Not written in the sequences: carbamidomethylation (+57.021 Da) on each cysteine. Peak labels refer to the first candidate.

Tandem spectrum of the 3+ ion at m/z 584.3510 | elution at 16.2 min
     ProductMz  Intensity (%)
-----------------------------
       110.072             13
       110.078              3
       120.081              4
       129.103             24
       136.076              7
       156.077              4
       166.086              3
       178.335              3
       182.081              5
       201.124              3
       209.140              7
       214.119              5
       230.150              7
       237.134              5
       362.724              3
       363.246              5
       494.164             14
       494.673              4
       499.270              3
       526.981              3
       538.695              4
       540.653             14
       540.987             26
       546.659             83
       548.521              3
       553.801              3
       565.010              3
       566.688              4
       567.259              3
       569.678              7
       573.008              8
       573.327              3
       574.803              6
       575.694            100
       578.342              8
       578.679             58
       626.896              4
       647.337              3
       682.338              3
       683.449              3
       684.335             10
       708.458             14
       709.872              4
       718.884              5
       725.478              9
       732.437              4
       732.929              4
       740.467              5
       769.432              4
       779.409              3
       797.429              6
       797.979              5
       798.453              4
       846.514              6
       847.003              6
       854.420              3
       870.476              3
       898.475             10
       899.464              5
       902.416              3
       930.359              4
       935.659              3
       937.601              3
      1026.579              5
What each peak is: y_6 = 725.478 | y_6++ = 363.246 | y_11++ = 626.896 | y_12++ = 683.449 | y_13++ = 740.467 | y_14++ = 797.979 | b_4 = 499.270 | b_6 = 684.335 | b_7 = 797.429 | b_8 = 898.475 | b_9 = 1026.579 | b_13++ = 732.437 | y_6-NH3 = 708.458 | y_8-NH3 = 937.601 | b_7-H2O = 779.409 | b_10-NH3++ = 553.801 | a_7 = 769.432 | parent-H2O+++ = 578.342 | parent-NH3+++ = 578.679
Sequence: RDNIQGITKPAIRRL
How sure: high
Mods: none
Elemental formula: C75H135N27O21
Monoisotopic mass: 1750.0326 Da
Explained intensity: 27%
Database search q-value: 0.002
Protein match: Histone H4 (H4C1, P62805)
Position in protein: 24-38
Protein's organism: Homo sapiens
Precursor neutral mass: 1750.031 Da
Stretches of unproven order: Q5-G6, P10-R13, R14-L15

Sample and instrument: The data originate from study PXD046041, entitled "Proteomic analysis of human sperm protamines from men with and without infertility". Sample source (organism): Homo sapiens. The sample: material: sperm; extract: acid-extracted protamines, gel bands of protamine 1 and 2. Digested with chymotrypsin. For these measurements the instrument was Orbitrap Fusion Lumos.